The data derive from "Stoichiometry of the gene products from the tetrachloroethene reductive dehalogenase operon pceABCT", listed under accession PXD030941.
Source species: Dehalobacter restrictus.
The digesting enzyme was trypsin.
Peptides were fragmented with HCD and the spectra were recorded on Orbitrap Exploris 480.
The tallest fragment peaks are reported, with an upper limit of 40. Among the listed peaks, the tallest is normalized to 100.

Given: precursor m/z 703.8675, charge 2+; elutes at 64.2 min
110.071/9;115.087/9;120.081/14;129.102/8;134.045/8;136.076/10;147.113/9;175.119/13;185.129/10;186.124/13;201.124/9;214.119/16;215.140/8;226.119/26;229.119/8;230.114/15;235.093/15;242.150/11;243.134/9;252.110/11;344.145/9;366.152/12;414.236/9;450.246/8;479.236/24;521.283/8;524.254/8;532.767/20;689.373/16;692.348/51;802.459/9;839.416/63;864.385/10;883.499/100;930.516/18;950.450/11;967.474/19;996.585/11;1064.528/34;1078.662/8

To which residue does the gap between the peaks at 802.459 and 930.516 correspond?
Gap of 128.057 observed, consistent with residue mass 128.059 for glutamine (Q).

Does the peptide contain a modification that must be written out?
None to report.

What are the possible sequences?
NHNIPLLQIETD
Match confidence: firm, 99%
Other candidates: nothing close

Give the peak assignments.
imm H = 110.07 | y1 = 134.05 | y2 = 235.09 | b2 = 252.11 | b3 = 366.15 | b4 = 479.24 | b6 = 689.37 | b7 = 802.46 | b8 = 930.52

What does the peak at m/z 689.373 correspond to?
That's b6 at m/z 689.373, in other words the first 6 residues (NHNIPL), charge 1+.

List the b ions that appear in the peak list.
b2, b3, b4, b6, b7 and b8.

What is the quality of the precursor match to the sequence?
The deviation from the calculated m/z of 703.8673 is +0.2 ppm.

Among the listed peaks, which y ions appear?
y1 and y2.